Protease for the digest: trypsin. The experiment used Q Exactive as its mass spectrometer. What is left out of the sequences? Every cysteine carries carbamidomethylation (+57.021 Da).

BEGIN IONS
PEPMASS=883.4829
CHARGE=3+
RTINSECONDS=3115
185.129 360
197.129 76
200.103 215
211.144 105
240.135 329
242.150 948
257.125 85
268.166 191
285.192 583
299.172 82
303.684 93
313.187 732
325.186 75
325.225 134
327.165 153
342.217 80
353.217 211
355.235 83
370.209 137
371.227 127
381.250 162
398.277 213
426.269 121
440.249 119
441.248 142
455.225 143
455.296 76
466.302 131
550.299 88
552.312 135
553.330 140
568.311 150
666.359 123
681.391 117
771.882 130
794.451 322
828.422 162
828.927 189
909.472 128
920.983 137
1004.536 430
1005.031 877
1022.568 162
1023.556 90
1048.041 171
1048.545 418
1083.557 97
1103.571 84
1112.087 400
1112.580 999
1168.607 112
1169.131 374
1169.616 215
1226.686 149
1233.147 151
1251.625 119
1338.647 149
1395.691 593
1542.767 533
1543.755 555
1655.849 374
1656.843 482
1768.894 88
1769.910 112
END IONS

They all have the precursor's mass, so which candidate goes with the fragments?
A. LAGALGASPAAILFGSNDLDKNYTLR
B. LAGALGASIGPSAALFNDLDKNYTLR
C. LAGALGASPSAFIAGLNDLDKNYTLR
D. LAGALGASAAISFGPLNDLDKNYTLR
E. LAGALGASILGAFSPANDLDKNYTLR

The answer is A. b and y ions matched: 22 for A, 15 for B, 15 for C, 15 for D and 15 for E.

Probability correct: 0.90
Marked peaks:
- 552.31: y(4)
- 666.36: y(5)
- 794.45: y(6)
- 909.47: y(7)
- 1022.57: y(8)
- 1251.63: y(10)
- 1338.65: y(11)
- 1395.69: y(12)
- 1542.77: y(13)
- 771.88: y(13)++
- 1655.85: y(14)
- 828.42: y(14)++
- 1768.89: y(15)
- 1004.54: y(18)++
- 1048.04: y(19)++
- 1083.56: y(20)++
- 1112.09: y(21)++
- 1168.61: y(22)++
- 185.13: b(2)
- 242.15: b(3)
- 313.19: b(4)
- 426.27: b(5)
- 1103.57: y(21)-NH3++
- 285.19: a(4)
- 398.28: a(5)
- 200.10: AGA internal
- 240.14: PAA internal
- 299.17: GALG internal
- 327.17: ASPA internal
- 353.22: PAAI internal
- 466.30: PAAIL internal
- 828.93: y(14)++ iso1
- 1005.03: y(18)++ iso1
- 1048.55: y(19)++ iso1
- 1112.58: y(21)++ iso1
- 1656.84: y(14) iso1
- 1769.91: y(15) iso1